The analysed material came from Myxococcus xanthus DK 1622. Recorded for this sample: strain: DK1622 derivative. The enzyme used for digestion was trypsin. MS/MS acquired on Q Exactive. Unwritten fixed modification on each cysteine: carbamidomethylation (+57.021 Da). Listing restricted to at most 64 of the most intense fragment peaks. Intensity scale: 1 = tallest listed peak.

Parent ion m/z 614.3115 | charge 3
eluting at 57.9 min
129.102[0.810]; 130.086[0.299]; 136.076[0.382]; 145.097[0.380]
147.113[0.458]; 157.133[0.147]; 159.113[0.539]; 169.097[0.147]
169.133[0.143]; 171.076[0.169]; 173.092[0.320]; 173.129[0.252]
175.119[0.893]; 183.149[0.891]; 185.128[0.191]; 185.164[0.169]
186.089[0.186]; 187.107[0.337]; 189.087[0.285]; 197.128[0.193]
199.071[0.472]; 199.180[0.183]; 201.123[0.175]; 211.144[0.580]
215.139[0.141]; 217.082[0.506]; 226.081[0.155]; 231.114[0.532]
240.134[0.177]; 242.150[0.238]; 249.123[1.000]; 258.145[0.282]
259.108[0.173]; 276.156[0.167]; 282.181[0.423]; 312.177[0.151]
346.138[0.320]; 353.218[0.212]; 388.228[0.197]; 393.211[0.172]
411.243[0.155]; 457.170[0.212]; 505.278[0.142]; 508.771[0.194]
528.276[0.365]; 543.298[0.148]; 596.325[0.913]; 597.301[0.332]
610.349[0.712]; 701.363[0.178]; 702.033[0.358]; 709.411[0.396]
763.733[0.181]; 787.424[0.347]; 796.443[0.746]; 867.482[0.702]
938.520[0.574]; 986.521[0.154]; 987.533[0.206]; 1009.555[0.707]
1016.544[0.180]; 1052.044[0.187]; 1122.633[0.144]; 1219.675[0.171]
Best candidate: EFSEEPLAAASLGQVHR
Assignment confidence: 0.99
Elemental formula: C80H125N23O27 | Cleavages seen: 11 of 16 | From protein: ABC1 domain protein (MXAN_0725, Q1DED0) | Location: 122-138 | Species: Myxococcus xanthus | Observed mass: 1839.913 Da
Ions assigned: 249.123 [a2], 596.325 [y5], 175.119 [y1], 796.443 [y7], 610.349 [y12^2], 1009.555 [y10], 867.482 [y8], 938.520 [y9], 282.181 [int(PLA)], 709.411 [y6], 346.138 [b3-H2O], 258.145 [int(SLG)], 353.218 [int(PLAA)], 240.134 [int(SLG-H2O)], 259.108 [b2-H2O], 1219.675 [y12], 411.243 [y3], 312.177 [y2], 1122.633 [y11], 505.278 [y10^2]